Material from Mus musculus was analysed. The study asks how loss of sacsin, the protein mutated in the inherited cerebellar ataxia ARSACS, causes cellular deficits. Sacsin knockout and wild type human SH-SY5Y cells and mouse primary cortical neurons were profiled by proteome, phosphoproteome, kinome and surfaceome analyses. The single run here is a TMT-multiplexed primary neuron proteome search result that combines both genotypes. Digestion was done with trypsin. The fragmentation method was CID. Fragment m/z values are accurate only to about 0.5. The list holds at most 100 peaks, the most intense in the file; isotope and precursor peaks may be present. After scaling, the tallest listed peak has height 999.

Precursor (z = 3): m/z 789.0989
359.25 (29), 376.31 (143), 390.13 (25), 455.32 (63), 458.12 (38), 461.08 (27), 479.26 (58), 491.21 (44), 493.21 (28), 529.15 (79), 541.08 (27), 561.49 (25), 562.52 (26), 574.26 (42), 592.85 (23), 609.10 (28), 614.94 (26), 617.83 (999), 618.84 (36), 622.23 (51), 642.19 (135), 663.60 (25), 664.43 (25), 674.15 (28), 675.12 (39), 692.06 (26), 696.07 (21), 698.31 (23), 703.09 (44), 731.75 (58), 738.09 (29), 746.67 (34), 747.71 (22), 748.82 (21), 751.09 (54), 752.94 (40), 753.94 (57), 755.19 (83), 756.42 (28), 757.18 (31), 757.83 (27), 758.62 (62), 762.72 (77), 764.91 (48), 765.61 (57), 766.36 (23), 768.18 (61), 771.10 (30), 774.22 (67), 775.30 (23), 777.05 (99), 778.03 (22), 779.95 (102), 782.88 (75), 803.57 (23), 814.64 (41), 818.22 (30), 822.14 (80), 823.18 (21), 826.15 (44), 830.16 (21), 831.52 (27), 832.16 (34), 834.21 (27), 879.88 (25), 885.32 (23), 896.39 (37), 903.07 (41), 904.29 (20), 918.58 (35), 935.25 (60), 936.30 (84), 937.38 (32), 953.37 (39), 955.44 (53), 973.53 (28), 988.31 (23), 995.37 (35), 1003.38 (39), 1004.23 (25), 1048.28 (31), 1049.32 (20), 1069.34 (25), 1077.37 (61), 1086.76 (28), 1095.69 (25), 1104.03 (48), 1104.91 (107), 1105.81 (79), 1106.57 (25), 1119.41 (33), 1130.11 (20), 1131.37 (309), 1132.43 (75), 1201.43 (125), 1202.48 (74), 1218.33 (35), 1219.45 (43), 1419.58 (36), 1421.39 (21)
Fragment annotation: y1 = 376.31, y8^2 = 617.83, b1 = 390.13, b2 = 461.08, b3 = 574.26, b5 = 774.22, b8 = 1131.37, b5 13C = 775.30, b8 13C = 1132.43
Best candidate: (+229.16)-C(+57.02)AIEAELDPVEYTLRK(+229.16) 99%
Molecular formula: C99[13C]8H175N23[15N]2O32S
Mass error: -0.7 ppm
Matched intensity: 31%
Cleavages seen: 6 of 15
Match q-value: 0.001
Taxon: Mus musculus
Order taken from the database: E4-A5, E6-D8, P9-R15